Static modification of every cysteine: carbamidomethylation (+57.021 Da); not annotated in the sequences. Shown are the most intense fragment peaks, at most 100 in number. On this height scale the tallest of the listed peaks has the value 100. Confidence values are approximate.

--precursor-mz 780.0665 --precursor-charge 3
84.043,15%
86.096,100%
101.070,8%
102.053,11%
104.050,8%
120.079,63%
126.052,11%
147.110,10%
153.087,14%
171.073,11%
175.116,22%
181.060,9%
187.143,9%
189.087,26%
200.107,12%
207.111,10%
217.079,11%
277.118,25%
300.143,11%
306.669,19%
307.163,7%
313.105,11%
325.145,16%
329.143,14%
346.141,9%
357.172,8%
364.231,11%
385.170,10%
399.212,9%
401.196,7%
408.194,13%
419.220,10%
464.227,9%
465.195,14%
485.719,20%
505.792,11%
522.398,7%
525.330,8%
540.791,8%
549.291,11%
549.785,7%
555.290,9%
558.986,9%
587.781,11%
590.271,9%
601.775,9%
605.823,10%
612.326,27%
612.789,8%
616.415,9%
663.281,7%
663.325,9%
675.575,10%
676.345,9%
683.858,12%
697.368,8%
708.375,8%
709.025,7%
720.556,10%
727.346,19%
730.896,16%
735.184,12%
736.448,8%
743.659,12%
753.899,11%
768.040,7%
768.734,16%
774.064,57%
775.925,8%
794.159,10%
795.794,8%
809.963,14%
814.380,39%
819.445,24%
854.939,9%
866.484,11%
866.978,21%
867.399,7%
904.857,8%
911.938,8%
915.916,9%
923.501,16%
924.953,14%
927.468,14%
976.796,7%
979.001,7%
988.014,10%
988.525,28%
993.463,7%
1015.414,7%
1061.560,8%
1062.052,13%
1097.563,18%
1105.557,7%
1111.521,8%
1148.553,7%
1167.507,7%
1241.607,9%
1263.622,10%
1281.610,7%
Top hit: ESFQ(deam)NGTLHLIGLLSDGGVHSR
Match confidence: fair, 75%
Other possibilities: ESFQN(deam)GTLHLIGLLSDGGVHSR, speculative, 25%
Too few site-determining ions to place the modification firmly.
Precursor neutral mass: 2337.178 Da
Identified fragments under the best match: 84.043 is imm. E-H2O, 86.096 is imm. L/I, 120.079 is imm. F, 175.116 is y1, 189.087 is a2, 200.107 is y3²⁺, 217.079 is b2, 277.118 is internal FQ(deam), 306.669 is y6²⁺, 329.143 is internal DGGV, 346.141 is b3-H2O, 364.231 is internal LHL, 399.212 is y3, 464.227 is y9²⁺, 549.291 is y11²⁺, 555.290 is y5, 605.823 is y12²⁺, 612.326 is y6, 612.789 is b11-NH3²⁺, 697.368 is b13-H2O²⁺, 727.346 is y7, 730.896 is y14²⁺, 753.899 is b14-H2O²⁺, 774.064 is prec-H2O³⁺, 814.380 is y8, 854.939 is b16-H2O²⁺, 866.484 is y17²⁺, 866.978 is y17²⁺ iso1, 911.938 is b18-H2O²⁺, 923.501 is y18²⁺, 927.468 is y9, 979.001 is y19-H2O²⁺, 988.014 is y19²⁺, 1061.560 is y20²⁺, 1062.052 is y20²⁺ iso1, 1097.563 is y11, 1111.521 is b10-NH3, 1241.607 is b11, 1281.610 is b12-NH3

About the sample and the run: The sample was obtained from Morus alba. Recorded for this sample: material: suspension culture cells; extract: total protein, phenol extraction, tryptic digest. The digestion used trypsin. Acquisition: CID on 6550 iFunnel Q-TOF LC/MS.